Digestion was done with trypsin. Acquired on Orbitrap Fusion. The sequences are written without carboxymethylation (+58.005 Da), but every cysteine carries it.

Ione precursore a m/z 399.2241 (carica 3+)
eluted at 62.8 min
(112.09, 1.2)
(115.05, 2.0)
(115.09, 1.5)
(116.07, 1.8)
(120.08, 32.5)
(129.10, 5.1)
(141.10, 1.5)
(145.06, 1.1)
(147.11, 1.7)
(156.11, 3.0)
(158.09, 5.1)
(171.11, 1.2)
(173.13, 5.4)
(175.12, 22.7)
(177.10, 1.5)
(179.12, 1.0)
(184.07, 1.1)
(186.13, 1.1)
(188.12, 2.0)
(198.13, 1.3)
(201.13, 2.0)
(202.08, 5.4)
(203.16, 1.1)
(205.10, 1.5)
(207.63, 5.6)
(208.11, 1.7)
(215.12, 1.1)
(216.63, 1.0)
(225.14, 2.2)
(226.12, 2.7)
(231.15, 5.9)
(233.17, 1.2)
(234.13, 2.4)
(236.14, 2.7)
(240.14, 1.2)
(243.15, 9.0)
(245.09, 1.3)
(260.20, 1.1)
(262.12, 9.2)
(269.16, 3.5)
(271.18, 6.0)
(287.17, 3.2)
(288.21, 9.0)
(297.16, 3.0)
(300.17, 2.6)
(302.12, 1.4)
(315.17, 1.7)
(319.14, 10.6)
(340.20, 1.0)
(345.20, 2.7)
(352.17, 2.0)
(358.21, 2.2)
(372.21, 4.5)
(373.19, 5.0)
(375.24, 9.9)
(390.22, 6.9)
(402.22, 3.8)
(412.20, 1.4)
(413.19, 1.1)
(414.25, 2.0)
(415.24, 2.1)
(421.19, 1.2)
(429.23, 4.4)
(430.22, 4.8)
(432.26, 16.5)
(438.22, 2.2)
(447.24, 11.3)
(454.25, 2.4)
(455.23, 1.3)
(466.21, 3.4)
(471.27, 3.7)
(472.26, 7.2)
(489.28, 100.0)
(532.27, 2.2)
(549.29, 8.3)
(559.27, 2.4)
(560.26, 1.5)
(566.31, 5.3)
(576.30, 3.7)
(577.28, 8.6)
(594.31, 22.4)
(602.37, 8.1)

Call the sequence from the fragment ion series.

The 3+ precursor ion, m/z 399.2241, has neutral mass 1194.650 Da.

y series, reading in from the C-terminus, initial value water plus a proton (19.018):
y1 175.12: +156.10 = R
y2 288.21: +113.09 = L/I
y3 375.24: +87.03 = S
y4 432.26: +57.02 = G
y5 489.28: +57.02 = G
y6 602.37: +113.09 = L/I
Going from the last y ion to the whole peptide (MH+): 593.29 = unidentified residues

From the N-terminus, the b series, with one proton (1.007) as its origin:
b2 243.15: +242.14 = a mass that would fit E + L/I, or K + N
b3 390.22: +147.07 = F
b4 447.24: +57.02 = G
b5 594.31: +147.07 = F

Reading, N- to C-terminus: {242.14}FGFLGGSLR (unresolved stretches are given as masses). Any L could be I.

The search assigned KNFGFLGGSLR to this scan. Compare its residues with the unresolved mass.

- KN: calculated 242.138, observed 242.14
The peptide's calculated mass is 1194.651 Da.

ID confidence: confident, 99%
Peak labels:
112.09  imm. R-NH3
115.05  int. GG
120.08  imm. F
145.06  int. GS
158.09  y1-NH3
171.11  int. LG
173.13  int. SL-CO
175.12  y1
177.10  int. FG-CO
179.12  y3-H2O^2
184.07  int. GGS-H2O
188.12  y3^2
201.13  int. SL
202.08  int. GGS
205.10  int. FG
207.63  y4-H2O^2
215.12  b4-H2O^2
216.63  y4^2
225.14  b2-H2O
226.12  b2-NH3
234.13  int. NF-CO
236.14  y5-H2O^2
243.15  b2
262.12  int. NF
271.18  y2-NH3
288.21  y2
315.17  int. LGGS
319.14  int. NFG
345.20  b6-H2O^2
352.17  int. FGF
358.21  y3-NH3
372.21  b3-H2O
373.19  b3-NH3
375.24  y3
390.22  b3
402.22  b8-H2O^2
414.25  y4-H2O
415.24  y4-NH3
429.23  b4-H2O
430.22  b4-NH3
432.26  y4
447.24  b4
466.21  int. NFGF
471.27  y5-H2O
472.26  y5-NH3
489.28  y5
566.31  a5
576.30  b5-H2O
577.28  b5-NH3
594.31  b5
602.37  y6